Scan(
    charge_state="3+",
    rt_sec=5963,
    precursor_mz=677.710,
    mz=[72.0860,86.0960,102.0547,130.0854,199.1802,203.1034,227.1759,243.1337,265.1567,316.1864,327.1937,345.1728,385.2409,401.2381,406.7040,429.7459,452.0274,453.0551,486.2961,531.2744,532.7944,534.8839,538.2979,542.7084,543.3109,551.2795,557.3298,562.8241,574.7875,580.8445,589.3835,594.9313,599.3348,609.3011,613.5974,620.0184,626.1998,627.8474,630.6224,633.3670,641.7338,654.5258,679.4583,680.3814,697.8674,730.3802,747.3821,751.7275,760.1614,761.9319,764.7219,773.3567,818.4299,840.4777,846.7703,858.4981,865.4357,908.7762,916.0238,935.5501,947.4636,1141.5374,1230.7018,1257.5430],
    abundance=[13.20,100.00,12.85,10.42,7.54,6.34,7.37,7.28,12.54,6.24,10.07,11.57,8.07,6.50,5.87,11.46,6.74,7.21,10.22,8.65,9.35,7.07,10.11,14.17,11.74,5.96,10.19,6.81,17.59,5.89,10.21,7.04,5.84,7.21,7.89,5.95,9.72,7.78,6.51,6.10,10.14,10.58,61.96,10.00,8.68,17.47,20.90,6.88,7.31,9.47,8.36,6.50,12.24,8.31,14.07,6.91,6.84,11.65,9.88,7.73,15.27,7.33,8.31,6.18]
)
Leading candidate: TTLISTIAGLIEADSGEVLK
Conf.: 90%
Modified residues: none | Molecular formula: C89H155N21O32 | Matched intensity: 28% | Cleavages seen: 6 of 19 | Source protein: Nitrate ABC transporter, ATPase subunits C and D (MEALZ_2284, G4SU59) | Position in protein: 76-95
Annotation: 747.3821 [y7+] | 818.4299 [y8+] | 947.4636 [y9+] | 203.1034 [b2+] | 316.1864 [b3+] | 858.4981 [b9+] | 130.0854 [y1-NH3+] | 599.3348 [b6-H2O+] | 840.4777 [b9-H2O+] | 86.0960 [L/I immonium] | 102.0547 [E immonium]

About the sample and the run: Sample origin: Methylotuvimicrobium alcaliphilum 20Z. For digestion, trypsin was used. Instrument = 6550 iFunnel Q-TOF LC/MS.